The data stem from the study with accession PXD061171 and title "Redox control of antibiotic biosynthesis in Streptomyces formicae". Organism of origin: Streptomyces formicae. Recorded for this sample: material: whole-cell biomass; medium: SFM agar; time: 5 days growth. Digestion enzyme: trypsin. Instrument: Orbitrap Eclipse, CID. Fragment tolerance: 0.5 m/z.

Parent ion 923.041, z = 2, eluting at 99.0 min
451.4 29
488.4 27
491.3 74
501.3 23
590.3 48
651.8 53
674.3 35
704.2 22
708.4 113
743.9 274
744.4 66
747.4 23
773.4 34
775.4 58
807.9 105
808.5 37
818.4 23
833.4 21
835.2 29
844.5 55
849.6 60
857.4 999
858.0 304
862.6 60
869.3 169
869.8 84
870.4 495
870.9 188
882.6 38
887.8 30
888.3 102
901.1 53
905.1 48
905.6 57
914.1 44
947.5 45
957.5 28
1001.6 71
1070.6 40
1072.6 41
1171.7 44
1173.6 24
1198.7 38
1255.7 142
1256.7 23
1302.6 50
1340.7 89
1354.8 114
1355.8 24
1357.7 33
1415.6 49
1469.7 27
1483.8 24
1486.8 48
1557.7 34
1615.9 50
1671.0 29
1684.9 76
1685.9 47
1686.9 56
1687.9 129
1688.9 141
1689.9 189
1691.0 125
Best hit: [TMTpro]-GEVGGALLAVGETLVR [99%]
Mods: a TMTpro tag on the N-terminus; Elemental formula: C75[13C]7H142N20[15N]2O25; Theoretical neutral mass: 1844.0692 Da; Explained intensity: 31%; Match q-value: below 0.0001; Residues the ladder does not order: G11-E12, T13-V15
Peaks accounted for: y4+ 488.4 | b2+ 491.3 | b3+ 590.3 | y6+ 674.3 | b5+ 704.2 | a6+ 747.4 | y7+ 773.4 | b6+ 775.4 | y8+ 844.5 | b7-H2O+ 870.4 | b7+ 888.3 | parent-H2O++ 914.1 | y9+ 957.5 | b8+ 1001.6 | y10+ 1070.6 | b9+ 1072.6 | b10+ 1171.7 | y12+ 1198.7 | y13+ 1255.7 | y13+ M+1 1256.7 | b12-NH3+ 1340.7 | y14+ 1354.8 | y14+ M+1 1355.8 | b12+ 1357.7 | y15+ 1483.8 | b15+ 1671.0